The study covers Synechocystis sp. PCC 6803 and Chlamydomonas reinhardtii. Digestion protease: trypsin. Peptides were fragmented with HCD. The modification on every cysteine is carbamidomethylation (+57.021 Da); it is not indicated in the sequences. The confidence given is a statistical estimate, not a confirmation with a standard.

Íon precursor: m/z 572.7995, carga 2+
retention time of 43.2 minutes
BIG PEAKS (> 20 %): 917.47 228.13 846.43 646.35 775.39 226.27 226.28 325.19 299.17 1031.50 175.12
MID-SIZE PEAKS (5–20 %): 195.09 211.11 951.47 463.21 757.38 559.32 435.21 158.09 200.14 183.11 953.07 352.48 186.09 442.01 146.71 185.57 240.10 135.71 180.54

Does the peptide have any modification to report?
The answer is no.

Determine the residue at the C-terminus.
R, arginine.

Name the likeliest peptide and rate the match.
LNAAESAELAR - high, 99%

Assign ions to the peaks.
175.12 is y1, 559.32 is y5, 646.35 is y6, 775.39 is y7, 846.43 is y8, 917.47 is y9, 1031.50 is y10, 228.13 is b2, 299.17 is b3, 158.09 is y1-NH3, 757.38 is y7-H2O, 211.11 is b2-NH3, 200.14 is a2, 186.09 is internal-NA